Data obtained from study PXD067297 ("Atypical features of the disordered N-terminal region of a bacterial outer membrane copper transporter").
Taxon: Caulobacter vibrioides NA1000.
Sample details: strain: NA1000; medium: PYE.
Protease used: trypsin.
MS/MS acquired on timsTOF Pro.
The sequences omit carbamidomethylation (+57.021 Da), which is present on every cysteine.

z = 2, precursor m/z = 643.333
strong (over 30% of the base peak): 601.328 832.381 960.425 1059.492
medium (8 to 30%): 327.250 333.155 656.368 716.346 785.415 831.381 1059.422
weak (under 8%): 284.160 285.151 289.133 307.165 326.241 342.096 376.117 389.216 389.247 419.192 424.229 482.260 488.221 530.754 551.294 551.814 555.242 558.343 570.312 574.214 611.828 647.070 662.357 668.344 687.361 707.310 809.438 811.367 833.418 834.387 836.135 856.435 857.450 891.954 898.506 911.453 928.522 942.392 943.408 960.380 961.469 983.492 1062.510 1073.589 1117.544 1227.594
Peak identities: 326.241 b3; 389.247 y3; 570.312 b5; 601.328 y5; 716.346 y6; 831.381 y7; 943.408 y8-NH3; 960.425 y8; 1059.492 y9
Assignment: LLVEDDPDLTR (99%)
Theoretical neutral mass: 1284.6561 Da
Intensity explained: 51%
Bond coverage: 6 of 10
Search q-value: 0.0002
Taxon: Caulobacter vibrioides
Specificity: one end was not made by the enzyme
Order not fixed by the main ion series: P7-D8, L9-R11